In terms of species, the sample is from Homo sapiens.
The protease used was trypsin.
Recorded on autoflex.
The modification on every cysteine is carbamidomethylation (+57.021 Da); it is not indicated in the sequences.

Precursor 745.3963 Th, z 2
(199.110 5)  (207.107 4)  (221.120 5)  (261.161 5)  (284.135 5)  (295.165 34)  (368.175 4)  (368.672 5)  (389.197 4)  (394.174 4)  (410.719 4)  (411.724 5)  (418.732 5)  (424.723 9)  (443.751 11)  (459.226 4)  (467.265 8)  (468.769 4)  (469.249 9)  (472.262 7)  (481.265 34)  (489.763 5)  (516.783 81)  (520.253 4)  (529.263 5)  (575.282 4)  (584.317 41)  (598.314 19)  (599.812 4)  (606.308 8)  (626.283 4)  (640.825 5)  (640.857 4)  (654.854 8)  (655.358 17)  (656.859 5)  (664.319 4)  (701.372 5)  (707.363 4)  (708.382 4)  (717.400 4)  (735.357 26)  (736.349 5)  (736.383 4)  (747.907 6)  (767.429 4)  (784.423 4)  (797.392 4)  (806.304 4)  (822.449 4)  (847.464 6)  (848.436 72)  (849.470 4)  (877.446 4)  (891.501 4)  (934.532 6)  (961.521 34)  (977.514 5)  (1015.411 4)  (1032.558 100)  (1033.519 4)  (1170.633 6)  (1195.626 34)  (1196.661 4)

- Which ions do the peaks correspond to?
  1032.558 (b9), 516.783 (b9++), 848.436 (b7), 1195.626 (b10), 295.165 (y2), 481.265 (b8++), 961.521 (b8), 735.357 (b6), 598.314 (b10++), 424.723 (b7++), 469.249 (b4), 654.854 (b11++), 606.308 (b5), 472.262 (b8-H2O++), 261.161 (int FI), 529.263 (y4), 707.363 (a6), 368.175 (b6++), 736.383 (precursor-H2O++)

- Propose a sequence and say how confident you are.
  AFIHHELLAYLY - 99%

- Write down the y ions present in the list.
  y2 and y4.